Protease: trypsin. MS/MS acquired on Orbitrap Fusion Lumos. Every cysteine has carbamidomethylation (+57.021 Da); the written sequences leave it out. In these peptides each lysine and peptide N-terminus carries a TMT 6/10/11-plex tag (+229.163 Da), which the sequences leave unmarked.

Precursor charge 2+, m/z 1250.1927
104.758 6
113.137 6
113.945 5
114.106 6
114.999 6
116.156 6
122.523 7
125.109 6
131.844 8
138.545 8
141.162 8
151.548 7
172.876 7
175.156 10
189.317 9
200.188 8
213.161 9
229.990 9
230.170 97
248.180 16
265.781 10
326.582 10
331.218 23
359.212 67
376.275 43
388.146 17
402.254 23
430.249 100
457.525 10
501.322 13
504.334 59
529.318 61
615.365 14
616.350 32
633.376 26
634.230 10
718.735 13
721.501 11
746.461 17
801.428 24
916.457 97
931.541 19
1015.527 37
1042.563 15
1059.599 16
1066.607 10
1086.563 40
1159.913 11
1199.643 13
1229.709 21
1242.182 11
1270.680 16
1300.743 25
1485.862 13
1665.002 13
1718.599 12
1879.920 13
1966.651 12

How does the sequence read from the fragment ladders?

For the precursor at m/z 1250.1927 in charge state 2+, the neutral mass is 2498.371 Da.

y ladder from the C-terminus, baseline water + proton = 19.018:
y1 376.275: +357.257 = K(+229.16)
y2 504.334: +128.059 = Q
y3 633.376: +129.042 = E
y4 746.461: +113.085 = L/I
y6 931.541: +185.080 = tentatively A + N, or G + Q, order unknown
y7 1059.599: +128.058 = Q
y9 1229.709: +170.110 = tentatively A + V, or G + L/I, order unknown
y10 1300.743: +71.034 = A
From: last y ion; to: whole peptide (MH+); difference: 1198.64 = a gap (residues unknown)

Take a proton (1.007) as the start and read the b series from the N-terminus:
b1 359.212: +358.205 = E with the terminal +229.16
b2 430.249: +71.037 = A
b3 529.318: +99.069 = V
b4 616.350: +87.032 = S
b6 801.428: +185.078 = tentatively A + N, or G + Q, order unknown
b7 916.457: +115.029 = D
b8 1015.527: +99.070 = V
b9 1086.563: +71.036 = A
b10 1199.643: +113.080 = L/I
b11 1270.680: +71.037 = A

These singly charged ions give only part of the sequence: EAVS<gap 185.078>DVALA<gap 170.110>Q<gap 185.080>LEQK. L is written for L/I.

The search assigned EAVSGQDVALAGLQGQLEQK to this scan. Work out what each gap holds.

185.078 = GQ (calculated 185.080)
170.110 = GL (calculated 170.106)
185.080 = GQ (calculated 185.080)
Total: 2498.375 Da calculated, 2498.371 Da from the precursor.

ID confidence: 0.99
Peak annotations: 230.170: cleaved tag, 331.218: a1, 359.212: b1, 376.275: y1, 388.146: int SGQD, 402.254: a2, 430.249: b2, 501.322: a3, 504.334: y2, 529.318: b3, 615.365: y3-H2O, 616.350: b4, 633.376: y3, 746.461: y4, 801.428: b6, 916.457: b7, 931.541: y6, 1015.527: b8, 1042.563: y7-NH3, 1059.599: y7, 1086.563: b9, 1199.643: b10, 1229.709: y9, 1270.680: b11, 1300.743: y10